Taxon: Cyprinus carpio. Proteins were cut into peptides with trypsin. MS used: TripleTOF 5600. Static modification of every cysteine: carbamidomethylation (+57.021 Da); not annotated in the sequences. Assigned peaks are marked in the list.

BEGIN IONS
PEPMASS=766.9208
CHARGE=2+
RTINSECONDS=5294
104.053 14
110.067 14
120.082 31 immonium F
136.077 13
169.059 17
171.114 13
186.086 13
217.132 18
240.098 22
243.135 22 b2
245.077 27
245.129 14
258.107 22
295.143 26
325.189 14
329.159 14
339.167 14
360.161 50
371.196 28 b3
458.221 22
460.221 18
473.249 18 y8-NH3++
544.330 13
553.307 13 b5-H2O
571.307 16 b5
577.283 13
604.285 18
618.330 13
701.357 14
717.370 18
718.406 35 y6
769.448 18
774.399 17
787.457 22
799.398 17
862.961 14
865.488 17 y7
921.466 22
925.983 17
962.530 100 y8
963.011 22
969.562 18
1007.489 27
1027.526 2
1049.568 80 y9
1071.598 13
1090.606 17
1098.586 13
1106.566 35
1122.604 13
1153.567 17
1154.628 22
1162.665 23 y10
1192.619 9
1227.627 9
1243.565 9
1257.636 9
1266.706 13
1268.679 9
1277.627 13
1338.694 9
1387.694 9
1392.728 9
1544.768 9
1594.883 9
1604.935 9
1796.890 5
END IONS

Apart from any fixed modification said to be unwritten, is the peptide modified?
Negative.

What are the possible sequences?
IEQLSPFPFDLVK (prob. 99%)